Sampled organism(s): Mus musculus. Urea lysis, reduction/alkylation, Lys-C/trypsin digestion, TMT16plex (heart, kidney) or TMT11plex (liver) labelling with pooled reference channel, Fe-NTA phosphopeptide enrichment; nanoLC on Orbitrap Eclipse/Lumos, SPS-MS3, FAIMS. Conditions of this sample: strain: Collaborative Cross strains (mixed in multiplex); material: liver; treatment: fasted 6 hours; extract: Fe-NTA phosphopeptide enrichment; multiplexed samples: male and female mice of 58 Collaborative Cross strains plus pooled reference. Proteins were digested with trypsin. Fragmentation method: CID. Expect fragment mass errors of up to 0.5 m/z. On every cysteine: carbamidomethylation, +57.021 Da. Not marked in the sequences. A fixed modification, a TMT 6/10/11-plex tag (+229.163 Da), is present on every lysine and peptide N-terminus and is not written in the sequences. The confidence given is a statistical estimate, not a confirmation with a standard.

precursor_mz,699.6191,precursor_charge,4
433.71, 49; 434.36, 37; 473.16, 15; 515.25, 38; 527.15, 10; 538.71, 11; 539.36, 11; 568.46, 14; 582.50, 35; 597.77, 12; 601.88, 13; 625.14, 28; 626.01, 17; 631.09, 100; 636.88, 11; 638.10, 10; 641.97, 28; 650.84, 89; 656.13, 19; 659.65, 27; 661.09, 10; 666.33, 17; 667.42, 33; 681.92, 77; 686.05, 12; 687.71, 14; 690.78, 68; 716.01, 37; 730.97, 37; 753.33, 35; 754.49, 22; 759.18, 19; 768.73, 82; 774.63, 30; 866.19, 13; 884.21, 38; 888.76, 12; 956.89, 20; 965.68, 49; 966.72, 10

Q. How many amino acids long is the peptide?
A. It has 22 residues.

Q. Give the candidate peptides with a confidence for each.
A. APEPEPGLDLSLSPSPLPES[Phospho]PK
Assignment confidence: 98%
Lower-ranked matches: none found

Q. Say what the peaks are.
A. 433.71 -> y5++, 473.16 -> y2, 527.15 -> b3, 631.09 -> y9++, 716.01 -> b12-H2O++, 730.97 -> y11++, 753.33 -> b5, 754.49 -> b5 13C, 768.73 -> b13++, 774.63 -> y12++, 866.19 -> y5, 888.76 -> y14++, 965.68 -> b17++

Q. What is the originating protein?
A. Protein phosphatase 1 regulatory subunit 35 (Ppp1r35, Q9D8C8), residues 34 to 55.

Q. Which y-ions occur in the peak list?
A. y2, y5, y9, y11, y12 and y14.

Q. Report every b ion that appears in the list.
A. b3, b5, b13 and b17.